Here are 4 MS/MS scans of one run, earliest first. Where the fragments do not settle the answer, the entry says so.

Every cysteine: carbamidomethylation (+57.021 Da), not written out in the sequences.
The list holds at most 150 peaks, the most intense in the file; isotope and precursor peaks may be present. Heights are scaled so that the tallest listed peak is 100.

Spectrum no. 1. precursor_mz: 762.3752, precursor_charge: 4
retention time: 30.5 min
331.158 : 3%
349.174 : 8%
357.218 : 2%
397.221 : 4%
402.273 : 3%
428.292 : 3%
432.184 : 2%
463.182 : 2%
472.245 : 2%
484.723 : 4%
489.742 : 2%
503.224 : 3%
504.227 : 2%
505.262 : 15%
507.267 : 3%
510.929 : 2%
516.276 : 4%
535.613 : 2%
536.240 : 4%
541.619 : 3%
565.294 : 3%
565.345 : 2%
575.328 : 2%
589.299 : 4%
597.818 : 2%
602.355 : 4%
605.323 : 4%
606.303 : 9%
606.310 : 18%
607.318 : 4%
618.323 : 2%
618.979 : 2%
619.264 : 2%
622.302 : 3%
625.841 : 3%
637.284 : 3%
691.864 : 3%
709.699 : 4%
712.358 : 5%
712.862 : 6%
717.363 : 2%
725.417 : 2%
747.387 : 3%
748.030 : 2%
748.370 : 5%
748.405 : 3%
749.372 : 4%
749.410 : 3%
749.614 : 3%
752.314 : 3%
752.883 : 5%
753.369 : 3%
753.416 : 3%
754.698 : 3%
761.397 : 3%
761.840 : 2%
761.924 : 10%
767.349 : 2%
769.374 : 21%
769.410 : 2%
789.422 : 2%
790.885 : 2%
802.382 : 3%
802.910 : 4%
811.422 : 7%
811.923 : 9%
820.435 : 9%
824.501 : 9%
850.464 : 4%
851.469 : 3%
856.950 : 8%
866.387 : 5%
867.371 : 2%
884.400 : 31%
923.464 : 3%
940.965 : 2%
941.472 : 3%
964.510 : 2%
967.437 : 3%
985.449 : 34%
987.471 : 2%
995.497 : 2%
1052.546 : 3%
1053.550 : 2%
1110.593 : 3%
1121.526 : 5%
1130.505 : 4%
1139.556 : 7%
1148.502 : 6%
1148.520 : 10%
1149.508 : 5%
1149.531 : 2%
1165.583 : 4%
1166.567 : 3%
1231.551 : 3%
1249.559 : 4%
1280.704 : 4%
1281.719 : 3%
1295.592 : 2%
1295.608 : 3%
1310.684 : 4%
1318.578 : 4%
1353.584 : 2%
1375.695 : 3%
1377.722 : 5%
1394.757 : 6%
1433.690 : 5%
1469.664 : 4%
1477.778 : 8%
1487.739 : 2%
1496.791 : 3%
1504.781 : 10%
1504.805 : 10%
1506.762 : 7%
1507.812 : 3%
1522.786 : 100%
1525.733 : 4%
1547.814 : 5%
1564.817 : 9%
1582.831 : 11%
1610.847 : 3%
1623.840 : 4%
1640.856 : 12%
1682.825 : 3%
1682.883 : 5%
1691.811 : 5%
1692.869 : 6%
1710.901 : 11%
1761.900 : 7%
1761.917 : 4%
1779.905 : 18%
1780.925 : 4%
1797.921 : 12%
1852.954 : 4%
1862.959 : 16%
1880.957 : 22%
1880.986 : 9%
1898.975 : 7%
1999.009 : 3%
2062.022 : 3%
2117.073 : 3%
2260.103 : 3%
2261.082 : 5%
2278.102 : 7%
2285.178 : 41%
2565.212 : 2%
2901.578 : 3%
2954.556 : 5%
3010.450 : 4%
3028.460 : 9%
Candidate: VTVKPNGKPVMENTSGASTYTDYTGVN[Deamidated]SK [95%]
Chemical formula: C130H208N34O48S | Precursor error: +3.8 ppm
What each peak is:
m/z 985.45: y9
m/z 884.40: y8
m/z 1880.96: b19-H2O
m/z 769.37: y7
m/z 606.31: y6
m/z 1779.91: b18-H2O
m/z 505.26: y5
m/z 1797.92: b18
m/z 1582.83: b15
m/z 1710.90: b17
m/z 1148.52: y10
m/z 824.50: b8
m/z 1564.82: b15-H2O
m/z 820.44: b16^2
m/z 811.92: b16-NH3^2
m/z 1477.78: b14-H2O
m/z 349.17: y3
m/z 1898.98: b19
m/z 811.42: b16-H2O^2
m/z 1139.56: b22^2
m/z 2278.10: b22
m/z 1692.87: b17-H2O
m/z 1394.76: b13
m/z 1377.72: b13-NH3
m/z 866.39: y8-H2O
m/z 2261.08: b22-NH3
m/z 1682.88: a17
m/z 397.22: internal-KPNG
m/z 607.32: y6 iso1
m/z 1130.51: y10-H2O
m/z 1249.56: y11
m/z 1318.58: y12-H2O
m/z 1280.70: b12
m/z 2062.02: b20
m/z 941.47: b19-NH3^2
m/z 748.41: b14^2
m/z 331.16: y3-H2O
m/z 1231.55: y11-H2O
m/z 2260.10: b22-H2O
m/z 967.44: y9-H2O
m/z 428.29: b4
m/z 1149.53: y10 iso1
m/z 867.37: y8-NH3

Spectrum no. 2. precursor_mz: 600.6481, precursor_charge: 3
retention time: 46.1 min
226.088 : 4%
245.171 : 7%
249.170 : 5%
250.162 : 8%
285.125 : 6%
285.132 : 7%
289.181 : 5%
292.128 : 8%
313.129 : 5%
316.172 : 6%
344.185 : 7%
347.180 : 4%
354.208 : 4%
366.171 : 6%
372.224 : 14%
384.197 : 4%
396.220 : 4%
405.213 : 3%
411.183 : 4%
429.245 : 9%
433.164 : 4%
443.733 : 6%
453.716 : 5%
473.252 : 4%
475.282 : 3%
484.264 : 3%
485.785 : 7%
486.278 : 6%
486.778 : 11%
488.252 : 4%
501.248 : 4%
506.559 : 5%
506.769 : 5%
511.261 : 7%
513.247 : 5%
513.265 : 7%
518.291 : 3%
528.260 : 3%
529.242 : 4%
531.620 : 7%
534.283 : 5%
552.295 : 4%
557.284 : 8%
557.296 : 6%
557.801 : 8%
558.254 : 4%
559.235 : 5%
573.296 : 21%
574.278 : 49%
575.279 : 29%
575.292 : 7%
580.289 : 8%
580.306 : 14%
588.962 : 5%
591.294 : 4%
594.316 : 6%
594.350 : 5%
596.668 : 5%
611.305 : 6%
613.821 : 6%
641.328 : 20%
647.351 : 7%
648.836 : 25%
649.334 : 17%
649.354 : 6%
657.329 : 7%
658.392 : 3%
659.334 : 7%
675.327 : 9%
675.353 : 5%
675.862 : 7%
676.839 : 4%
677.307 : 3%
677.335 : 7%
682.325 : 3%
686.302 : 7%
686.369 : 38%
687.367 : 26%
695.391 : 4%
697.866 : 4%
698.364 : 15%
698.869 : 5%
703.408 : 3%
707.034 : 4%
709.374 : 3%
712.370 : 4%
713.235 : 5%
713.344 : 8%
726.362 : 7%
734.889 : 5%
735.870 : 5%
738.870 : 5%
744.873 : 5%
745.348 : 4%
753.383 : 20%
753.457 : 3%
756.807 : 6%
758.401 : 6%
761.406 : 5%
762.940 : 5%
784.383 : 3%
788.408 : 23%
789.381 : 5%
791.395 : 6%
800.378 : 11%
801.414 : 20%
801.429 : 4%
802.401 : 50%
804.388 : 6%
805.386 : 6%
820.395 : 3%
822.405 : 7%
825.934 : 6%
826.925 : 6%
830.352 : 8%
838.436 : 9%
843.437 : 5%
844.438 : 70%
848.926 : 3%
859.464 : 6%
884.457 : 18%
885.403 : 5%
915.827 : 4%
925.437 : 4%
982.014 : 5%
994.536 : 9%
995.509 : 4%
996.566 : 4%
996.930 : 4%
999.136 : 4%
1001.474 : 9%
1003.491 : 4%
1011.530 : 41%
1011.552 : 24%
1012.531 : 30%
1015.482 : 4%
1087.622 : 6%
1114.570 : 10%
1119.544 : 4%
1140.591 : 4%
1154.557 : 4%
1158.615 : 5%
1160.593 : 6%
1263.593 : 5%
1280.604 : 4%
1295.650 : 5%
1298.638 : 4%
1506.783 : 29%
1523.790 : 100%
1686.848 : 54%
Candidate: IYQVHFPIDISN[Deamidated]QPK [90%]
Chemical formula: C84H126N20O24 | Precursor error: -1.6 ppm | Protein match: T9SS C-terminal target domain-containing protein (D1632_04245, A0A3M7LGH3) | Position in protein: 197-211 | Species: Chryseobacterium nematophagum
What each peak is:
m/z 1523.79: y13
m/z 1686.85: y14
m/z 802.40: y7
m/z 574.28: y5
m/z 1506.78: y13-NH3
m/z 575.28: y5 iso1
m/z 648.84: y11^2
m/z 788.41: b6
m/z 753.38: y13-H2O^2
m/z 641.33: b5
m/z 649.33: y11^2 iso1
m/z 698.36: y12^2
m/z 372.22: y3
m/z 580.31: y10^2
m/z 994.54: y9-H2O
m/z 557.28: b9^2
m/z 344.19: y6^2
m/z 613.82: b10^2
m/z 486.28: b4-H2O
m/z 698.87: y12^2 iso1
m/z 506.77: y9^2
m/z 995.51: y9-NH3
m/z 528.26: internal-YQVH
m/z 784.38: y7-H2O
m/z 405.21: b3

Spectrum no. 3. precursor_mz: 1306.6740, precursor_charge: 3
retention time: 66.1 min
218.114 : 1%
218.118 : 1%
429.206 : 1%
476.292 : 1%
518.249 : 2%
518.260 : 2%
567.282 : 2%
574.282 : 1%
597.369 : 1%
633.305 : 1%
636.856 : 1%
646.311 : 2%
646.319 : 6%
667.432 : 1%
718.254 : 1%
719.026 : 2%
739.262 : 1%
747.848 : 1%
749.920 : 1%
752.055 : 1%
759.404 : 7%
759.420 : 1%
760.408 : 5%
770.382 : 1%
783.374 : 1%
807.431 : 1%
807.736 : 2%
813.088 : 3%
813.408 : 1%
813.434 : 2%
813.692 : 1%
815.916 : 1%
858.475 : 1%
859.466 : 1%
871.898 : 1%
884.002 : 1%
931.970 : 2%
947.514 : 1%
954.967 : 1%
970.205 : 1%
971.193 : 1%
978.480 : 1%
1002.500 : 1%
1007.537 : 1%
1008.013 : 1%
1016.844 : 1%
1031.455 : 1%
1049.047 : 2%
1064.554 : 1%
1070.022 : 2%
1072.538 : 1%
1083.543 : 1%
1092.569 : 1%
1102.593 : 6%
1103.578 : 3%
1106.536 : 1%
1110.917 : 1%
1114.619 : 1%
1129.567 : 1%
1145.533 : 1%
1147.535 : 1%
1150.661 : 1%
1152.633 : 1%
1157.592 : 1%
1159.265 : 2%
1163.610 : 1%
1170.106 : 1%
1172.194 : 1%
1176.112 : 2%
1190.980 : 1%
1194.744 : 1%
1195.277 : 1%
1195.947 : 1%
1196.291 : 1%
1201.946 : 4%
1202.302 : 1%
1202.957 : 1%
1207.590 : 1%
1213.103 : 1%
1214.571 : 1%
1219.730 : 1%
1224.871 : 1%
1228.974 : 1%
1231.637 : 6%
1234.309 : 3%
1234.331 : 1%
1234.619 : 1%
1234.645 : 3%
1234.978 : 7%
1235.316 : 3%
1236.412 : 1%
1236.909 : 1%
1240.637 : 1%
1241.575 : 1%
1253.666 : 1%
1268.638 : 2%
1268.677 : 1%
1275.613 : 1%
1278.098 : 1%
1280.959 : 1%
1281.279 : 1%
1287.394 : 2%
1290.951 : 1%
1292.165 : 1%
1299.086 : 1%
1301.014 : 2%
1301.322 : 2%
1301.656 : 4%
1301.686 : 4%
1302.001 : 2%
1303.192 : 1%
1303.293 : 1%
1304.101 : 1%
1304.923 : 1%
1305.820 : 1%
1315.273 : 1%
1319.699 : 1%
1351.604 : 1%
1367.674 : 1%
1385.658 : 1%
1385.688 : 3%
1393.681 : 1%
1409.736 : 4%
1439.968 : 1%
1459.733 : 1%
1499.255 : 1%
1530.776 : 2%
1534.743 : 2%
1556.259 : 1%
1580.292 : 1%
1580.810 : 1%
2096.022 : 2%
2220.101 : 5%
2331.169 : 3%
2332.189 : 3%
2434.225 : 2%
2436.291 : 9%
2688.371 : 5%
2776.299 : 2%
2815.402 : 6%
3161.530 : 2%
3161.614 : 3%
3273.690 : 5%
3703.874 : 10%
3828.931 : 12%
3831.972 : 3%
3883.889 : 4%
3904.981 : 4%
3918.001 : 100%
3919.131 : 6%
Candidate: RVLNALQQNIANYEQQ[Deamidated]FGEIKEVEPFVLGASNVQA [30%]; RVLNALQQNIANYEQ[Deamidated]QFGEIKEVEPFVLGASNVQA [30%]; RVLNALQ[Deamidated]QNIANYEQQFGEIKEVEPFVLGASNVQA [5%]; RVLNALQQ[Deamidated]NIANYEQQFGEIKEVEPFVLGASNVQA [5%]
What each peak is for the first candidate:
m/z 3918.00: precursor
m/z 3828.93: b34
m/z 759.40: y8
m/z 646.32: y7
m/z 1231.64: y12
m/z 1102.59: y11
m/z 760.41: y8 iso1
m/z 2331.17: b20
m/z 2332.19: b20 iso1
m/z 1301.01: precursor-NH3^3
m/z 1530.78: b26^2
m/z 518.26: y5
m/z 1580.29: b27^2
m/z 749.92: b13^2
m/z 858.48: y9
m/z 1157.59: b20-NH3^2
m/z 218.11: y2
m/z 1292.17: y23^2
m/z 1459.73: y14
m/z 1008.01: b17-NH3^2
m/z 667.43: b6
m/z 1150.66: b10

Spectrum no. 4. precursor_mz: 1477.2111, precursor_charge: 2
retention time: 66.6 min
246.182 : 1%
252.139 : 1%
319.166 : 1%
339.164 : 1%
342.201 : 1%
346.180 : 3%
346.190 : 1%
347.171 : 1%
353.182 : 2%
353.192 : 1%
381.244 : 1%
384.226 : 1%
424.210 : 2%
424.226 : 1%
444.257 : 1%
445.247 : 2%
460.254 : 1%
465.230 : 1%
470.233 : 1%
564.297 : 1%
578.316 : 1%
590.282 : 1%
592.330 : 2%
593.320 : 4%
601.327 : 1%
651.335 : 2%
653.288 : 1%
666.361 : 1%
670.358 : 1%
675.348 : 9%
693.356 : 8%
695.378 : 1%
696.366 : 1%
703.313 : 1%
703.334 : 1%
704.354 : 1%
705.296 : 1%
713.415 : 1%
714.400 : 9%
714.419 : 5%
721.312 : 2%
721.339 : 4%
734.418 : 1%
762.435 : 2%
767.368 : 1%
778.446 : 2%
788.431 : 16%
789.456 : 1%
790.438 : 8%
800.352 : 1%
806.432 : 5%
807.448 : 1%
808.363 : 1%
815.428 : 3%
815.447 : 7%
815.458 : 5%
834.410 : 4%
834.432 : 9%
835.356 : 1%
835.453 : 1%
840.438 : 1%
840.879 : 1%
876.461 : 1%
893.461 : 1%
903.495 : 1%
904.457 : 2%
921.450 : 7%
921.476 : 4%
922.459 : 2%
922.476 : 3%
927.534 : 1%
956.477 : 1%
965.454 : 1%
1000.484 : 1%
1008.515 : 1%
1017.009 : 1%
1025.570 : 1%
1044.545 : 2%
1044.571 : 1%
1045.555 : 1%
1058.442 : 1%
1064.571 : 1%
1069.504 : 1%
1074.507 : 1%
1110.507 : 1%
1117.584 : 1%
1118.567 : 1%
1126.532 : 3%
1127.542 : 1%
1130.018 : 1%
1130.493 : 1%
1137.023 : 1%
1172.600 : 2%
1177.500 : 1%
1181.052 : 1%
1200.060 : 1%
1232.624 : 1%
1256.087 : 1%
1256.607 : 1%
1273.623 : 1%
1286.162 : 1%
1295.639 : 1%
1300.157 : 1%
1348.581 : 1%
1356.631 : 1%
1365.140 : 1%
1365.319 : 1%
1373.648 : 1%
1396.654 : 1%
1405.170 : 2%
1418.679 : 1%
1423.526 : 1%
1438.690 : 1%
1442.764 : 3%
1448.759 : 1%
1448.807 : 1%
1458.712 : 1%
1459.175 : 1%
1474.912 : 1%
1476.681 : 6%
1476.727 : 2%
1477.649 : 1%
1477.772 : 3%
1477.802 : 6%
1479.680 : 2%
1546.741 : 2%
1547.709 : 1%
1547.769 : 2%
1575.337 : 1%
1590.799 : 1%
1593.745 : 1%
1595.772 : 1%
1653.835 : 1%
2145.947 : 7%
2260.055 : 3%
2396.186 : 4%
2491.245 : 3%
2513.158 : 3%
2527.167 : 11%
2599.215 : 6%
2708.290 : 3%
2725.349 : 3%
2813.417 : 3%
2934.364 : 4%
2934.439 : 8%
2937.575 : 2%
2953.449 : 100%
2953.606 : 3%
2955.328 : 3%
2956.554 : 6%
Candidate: DILTDYLSPEFIQDMQTQTPEQ[Deamidated]IVK [35%]
What each peak is:
m/z 2953.45: precursor
m/z 714.40: y6
m/z 834.43: b7
m/z 921.45: b8
m/z 815.45: y7
m/z 806.43: a7
m/z 2396.19: y20
m/z 721.34: b6
m/z 2708.29: b23
m/z 2725.35: y23
m/z 1044.55: y9
m/z 922.46: b8 iso1
m/z 1172.60: y10
m/z 1546.74: y13
m/z 246.18: y2
m/z 1045.56: y9 iso1
m/z 342.20: b3
m/z 1256.09: y21^2
m/z 893.46: a8
m/z 1017.01: y17^2
m/z 1000.48: b9-H2O
m/z 703.33: b6-H2O
m/z 1418.68: y12

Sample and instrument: Species sampled: Chryseobacterium nematophagum. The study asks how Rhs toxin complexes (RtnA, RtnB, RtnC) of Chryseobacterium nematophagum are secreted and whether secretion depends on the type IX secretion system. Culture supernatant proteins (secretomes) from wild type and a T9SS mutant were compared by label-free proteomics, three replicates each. Recorded for this sample: material: culture supernatant (secreted proteins); genotype: wild type; time: overnight culture; extract: TCA precipitation. The digesting enzyme was trypsin. The instrument was timsTOF HT.